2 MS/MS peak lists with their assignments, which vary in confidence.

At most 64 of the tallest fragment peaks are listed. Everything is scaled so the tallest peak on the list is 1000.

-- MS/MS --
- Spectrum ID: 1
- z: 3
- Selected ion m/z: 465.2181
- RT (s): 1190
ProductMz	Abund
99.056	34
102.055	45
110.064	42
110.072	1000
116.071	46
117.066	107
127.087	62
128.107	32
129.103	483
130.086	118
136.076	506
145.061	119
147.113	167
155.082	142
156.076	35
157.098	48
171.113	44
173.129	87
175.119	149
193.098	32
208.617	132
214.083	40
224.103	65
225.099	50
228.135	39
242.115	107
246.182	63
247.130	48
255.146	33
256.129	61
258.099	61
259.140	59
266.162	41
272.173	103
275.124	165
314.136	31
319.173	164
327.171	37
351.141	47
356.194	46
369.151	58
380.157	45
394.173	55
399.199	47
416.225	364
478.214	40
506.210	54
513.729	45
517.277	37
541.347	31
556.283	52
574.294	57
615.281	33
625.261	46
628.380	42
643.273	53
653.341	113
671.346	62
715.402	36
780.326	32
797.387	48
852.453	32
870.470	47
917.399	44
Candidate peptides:
1) SGYSSPGSPGTPGSR (prob. 99%)
From protein: Microtubule-associated protein tau (MAPT, P10636)
Fragment annotation: 117.066 -> a2, 136.076 -> Y immonium, 145.061 -> b2, 175.119 -> y1, 208.617 -> y4²⁺, 224.103 -> internal-SPG-H2O, 242.115 -> internal-SPG, 256.129 -> internal-PGT, 259.140 -> y5²⁺, 319.173 -> y3, 327.171 -> y7-H2O²⁺, 399.199 -> y4-NH3, 416.225 -> y4, 517.277 -> y5, 556.283 -> y6-H2O, 574.294 -> y6, 653.341 -> y7-H2O, 671.346 -> y7, 797.387 -> y9-H2O

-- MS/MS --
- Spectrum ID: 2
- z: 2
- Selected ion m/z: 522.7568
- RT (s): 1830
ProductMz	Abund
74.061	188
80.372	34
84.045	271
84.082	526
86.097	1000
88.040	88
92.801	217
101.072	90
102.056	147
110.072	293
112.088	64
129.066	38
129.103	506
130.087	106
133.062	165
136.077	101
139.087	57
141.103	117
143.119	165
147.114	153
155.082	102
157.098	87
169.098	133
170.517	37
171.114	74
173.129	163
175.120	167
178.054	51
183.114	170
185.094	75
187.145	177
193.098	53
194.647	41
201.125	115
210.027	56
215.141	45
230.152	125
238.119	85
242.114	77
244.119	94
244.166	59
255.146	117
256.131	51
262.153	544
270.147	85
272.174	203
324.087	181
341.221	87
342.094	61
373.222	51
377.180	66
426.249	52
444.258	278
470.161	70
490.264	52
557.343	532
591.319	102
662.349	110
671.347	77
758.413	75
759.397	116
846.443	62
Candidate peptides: no peptide assigned

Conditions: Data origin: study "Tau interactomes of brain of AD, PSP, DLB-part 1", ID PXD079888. The material is from Homo sapiens. The enzyme used for digestion was trypsin. Fragment spectra were generated by HCD and measured on Q Exactive.